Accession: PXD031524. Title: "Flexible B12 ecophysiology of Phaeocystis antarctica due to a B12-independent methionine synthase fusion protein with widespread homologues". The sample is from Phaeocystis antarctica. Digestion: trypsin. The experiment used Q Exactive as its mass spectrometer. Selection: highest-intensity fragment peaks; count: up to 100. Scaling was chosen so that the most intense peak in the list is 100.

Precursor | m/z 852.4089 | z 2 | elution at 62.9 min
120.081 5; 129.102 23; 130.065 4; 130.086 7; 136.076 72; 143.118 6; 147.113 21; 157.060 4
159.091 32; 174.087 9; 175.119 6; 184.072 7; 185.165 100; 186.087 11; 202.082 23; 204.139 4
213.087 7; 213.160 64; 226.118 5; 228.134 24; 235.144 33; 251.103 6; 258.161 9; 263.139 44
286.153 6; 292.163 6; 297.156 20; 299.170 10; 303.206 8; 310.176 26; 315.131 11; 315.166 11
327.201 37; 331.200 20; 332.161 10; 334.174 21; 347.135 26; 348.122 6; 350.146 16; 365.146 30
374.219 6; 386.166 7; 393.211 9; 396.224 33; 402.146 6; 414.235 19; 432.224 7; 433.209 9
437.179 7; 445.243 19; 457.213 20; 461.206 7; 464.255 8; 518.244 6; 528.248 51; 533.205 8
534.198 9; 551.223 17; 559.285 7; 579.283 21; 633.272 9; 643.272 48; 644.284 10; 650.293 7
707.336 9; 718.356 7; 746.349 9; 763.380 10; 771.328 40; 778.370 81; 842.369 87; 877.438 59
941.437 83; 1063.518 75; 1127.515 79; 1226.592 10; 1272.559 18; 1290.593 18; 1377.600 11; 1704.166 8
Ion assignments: 147.113 [y1 +K], 310.176 [y2 +Y], 457.213 [y3 +M(ox)], 528.248 [y4 +A], 643.272 [y5 +D], 771.328 [y6 +Q], 842.369 [y7 +A], 941.437 [y8 +V], 1127.515 [y9 +W], 1290.593 [y10 +Y], 1377.600 [y11 +S], 213.160 [b2 +VL], 327.201 [b3 +N], 414.235 [b4 +S], 763.380 [b6 +YW], 129.102 [y1-H2O], 130.086 [y1-NH3], 292.163 [y2-H2O], 393.211 [y3-CH4SO], 707.336 [y6-CH4SO], 778.370 [y7-CH4SO], 877.438 [y8-CH4SO], 1063.518 [y9-CH4SO], 1272.559 [y10-H2O], 396.224 [b4-H2O], 559.285 [b5-H2O], 746.349 [b6-NH3], 185.165 [a2], 174.087 [NS-CO internal], 184.072 [NS-H2O internal], 202.082 [NS internal], 228.134 [LN internal], 251.103 [SY internal], 258.161 [WV-CO internal], 286.153 [WV internal], 297.156 [LNS-H2O internal], 299.170 [VAQ internal], 315.131 [AQD internal], 315.166 [LNS internal], 347.135 [NSY-H2O internal], 365.146 [NSY internal], 386.166 [AQDA internal], 437.179 [SYW internal], 551.223 [NSYW internal], 136.076 [immonium Y], 159.091 [immonium W]
First choice: VLNSYWVAQDAM(ox)YK, probability 99%
Elemental formula: C78H114N18O23S
Precursor error: +0.4 ppm
Intensity explained: 79%
Bonds covered: 12 of 13
Taxon: Phaeocystis antarctica
Measured neutral mass: 1702.803 Da